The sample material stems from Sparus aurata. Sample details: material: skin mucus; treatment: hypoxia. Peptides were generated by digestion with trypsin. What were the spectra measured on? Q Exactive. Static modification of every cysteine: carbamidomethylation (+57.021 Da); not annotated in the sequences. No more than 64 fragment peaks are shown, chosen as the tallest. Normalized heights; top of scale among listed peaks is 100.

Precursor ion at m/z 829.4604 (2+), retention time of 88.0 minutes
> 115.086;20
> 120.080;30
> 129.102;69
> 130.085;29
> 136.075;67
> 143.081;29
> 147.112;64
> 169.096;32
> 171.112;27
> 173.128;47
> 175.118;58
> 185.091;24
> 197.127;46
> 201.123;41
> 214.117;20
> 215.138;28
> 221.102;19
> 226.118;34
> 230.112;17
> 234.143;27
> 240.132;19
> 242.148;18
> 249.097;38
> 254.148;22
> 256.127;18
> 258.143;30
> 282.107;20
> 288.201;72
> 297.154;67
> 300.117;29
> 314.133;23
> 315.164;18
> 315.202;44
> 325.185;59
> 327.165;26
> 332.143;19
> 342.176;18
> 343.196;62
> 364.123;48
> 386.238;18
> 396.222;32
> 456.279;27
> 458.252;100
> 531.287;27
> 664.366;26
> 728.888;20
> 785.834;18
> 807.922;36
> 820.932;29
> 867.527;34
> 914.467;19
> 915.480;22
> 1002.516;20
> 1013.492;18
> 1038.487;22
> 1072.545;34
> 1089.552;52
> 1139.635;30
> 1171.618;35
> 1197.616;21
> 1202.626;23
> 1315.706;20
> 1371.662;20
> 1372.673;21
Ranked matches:
* LTQLISDQANQVLSK, 99%
Modifications: none
Formula: C71H124N20O25
Precursor error: +1.0 ppm
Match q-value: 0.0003
Peak labels:
y1-18 129.10
y1 147.11
b3 343.20
b3-18 325.19
y10 1089.55
b2-18 197.13
a3 315.20
y1-17 130.09
b2 215.14
y2 234.14
b4 456.28
y11 1202.63
y9 1002.52
y12 1315.71
int. NQV 342.18